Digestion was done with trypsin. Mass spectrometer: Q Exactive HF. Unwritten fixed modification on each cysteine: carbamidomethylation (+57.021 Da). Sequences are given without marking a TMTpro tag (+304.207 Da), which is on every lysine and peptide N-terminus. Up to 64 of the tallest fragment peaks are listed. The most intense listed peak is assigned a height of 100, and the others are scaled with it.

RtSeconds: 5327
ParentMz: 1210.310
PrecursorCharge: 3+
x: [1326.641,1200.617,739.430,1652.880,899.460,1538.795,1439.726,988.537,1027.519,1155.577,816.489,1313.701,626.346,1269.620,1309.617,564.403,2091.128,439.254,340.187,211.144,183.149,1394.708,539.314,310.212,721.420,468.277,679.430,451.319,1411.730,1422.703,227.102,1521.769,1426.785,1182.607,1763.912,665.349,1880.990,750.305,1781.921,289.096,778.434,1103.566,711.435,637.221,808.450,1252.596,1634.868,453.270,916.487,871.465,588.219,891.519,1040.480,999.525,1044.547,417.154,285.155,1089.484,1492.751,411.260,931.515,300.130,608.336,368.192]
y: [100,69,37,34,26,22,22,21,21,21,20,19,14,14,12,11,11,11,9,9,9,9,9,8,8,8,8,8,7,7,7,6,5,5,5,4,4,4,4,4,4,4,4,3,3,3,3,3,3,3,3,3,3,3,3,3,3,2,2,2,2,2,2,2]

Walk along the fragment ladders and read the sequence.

Precursor m/z 1210.310, charge 3+, neutral mass 3627.908 Da.

y series, reading in from the C-terminus, initial value water plus a proton (19.018):
y1 451.319: +432.301 = K(+304.21)
y2 564.403: +113.084 = L/I
y3 679.430: +115.027 = D
y4 816.489: +137.059 = H
y5 931.515: +115.026 = D
y6 988.537: +57.022 = G
y7 1103.566: +115.029 = D
y8 1200.617: +97.051 = P
y9 1313.701: +113.084 = L/I
y10 1426.785: +113.084 = L/I
y12 1652.880: +226.095 = a gap that fits E + P (order open)
y13 1781.921: +129.041 = E
y14 1880.990: +99.069 = V
y16 2091.128: +210.138 = a gap that fits L/I + P (order open)
Going from the last y ion to the whole peptide (MH+): 1537.79 = a gap that this step does not resolve

b ladder, read from the N-terminal end, beginning with a proton (1.007):
b1 468.277: +467.270 = Y with the terminal +304.21
b2 539.314: +71.037 = A
b3 626.346: +87.032 = S
b4 739.430: +113.084 = L/I
b5 899.460: +160.030 = C(+57.02)
b6 1027.519: +128.059 = Q
b7 1155.577: +128.058 = Q
b8 1269.620: +114.043 = N
b9 1326.641: +57.021 = G
b10 1439.726: +113.085 = L/I
b11 1538.795: +99.069 = V

Result: YASLCQQNGLV[210.138]VE[226.095]LLPDGDHDLK, incomplete where a mass is shown. Mass does not tell L from I, so L stands for either.

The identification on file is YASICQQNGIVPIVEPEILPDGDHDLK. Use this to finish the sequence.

210.138: PI, 210.137 by calculation
226.095: PE, 226.095 by calculation
Whole peptide: calculated 3627.910 Da, measured 3627.908.

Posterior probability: 99%
Matched peaks:
| m/z | ion |
|---|---|
| 451.319 | y1 |
| 564.403 | y2 |
| 679.430 | y3 |
| 816.489 | y4 |
| 931.515 | y5 |
| 988.537 | y6 |
| 1103.566 | y7 |
| 1200.617 | y8 |
| 1313.701 | y9 |
| 1426.785 | y10 |
| 1652.880 | y12 |
| 1781.921 | y13 |
| 1880.990 | y14 |
| 2091.128 | y16 |
| 468.277 | b1 |
| 539.314 | b2 |
| 626.346 | b3 |
| 739.430 | b4 |
| 899.460 | b5 |
| 1027.519 | b6 |
| 1155.577 | b7 |
| 1269.620 | b8 |
| 1326.641 | b9 |
| 1439.726 | b10 |
| 1538.795 | b11 |
| 1182.607 | y8-H2O |
| 1634.868 | y12-H2O |
| 1763.912 | y13-H2O |
| 608.336 | b3-H2O |
| 721.420 | b4-H2O |
| 1252.596 | b8-NH3 |
| 1309.617 | b9-NH3 |
| 1422.703 | b10-NH3 |
| 1521.769 | b11-NH3 |
| 711.435 | a4 |
| 871.465 | a5 |
| 999.525 | a6 |
| 1411.730 | a10 |
| 183.149 | PI-CO internal |
| 211.144 | PI internal |
| 227.102 | EP internal |
| 285.155 | NGI internal |
| 289.096 | CQ internal |
| 300.130 | QNG internal |
| 310.212 | IVP internal |
| 340.187 | PEI internal |
| 417.154 | CQQ internal |
| 439.254 | PIVE internal |
| 453.270 | PEIL internal |
| 637.221 | PDGDHD internal |
| 665.349 | PIVEPE internal |